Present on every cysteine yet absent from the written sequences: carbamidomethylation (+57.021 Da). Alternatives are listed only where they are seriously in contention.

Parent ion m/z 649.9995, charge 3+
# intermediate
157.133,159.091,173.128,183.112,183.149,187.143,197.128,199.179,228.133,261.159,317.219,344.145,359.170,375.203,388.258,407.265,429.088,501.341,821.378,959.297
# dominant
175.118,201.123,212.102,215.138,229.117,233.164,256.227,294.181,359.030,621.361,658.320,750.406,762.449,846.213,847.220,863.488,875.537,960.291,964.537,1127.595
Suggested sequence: LDAPNFYYTLEDVLFK
ID confidence: secure
Modified residues: none
Calculated monoisotopic mass: 1946.9666 Da
Error: +5.2 ppm
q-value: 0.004
Neutral mass: 1946.977 Da
Marked peaks: {"201.123": "a2", "229.117": "b2", "294.181": "y2", "344.145": "int EDV", "359.170": "int PNF", "407.265": "y3", "621.361": "y5", "658.320": "b6", "750.406": "y6", "821.378": "b7", "863.488": "y7", "964.537": "y8", "1127.595": "y9"}

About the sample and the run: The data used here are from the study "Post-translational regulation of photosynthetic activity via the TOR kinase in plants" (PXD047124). organism=Nicotiana benthamiana. Protease for the digest: trypsin. Spectra were acquired by HCD fragmentation; the instrument was Q Exactive.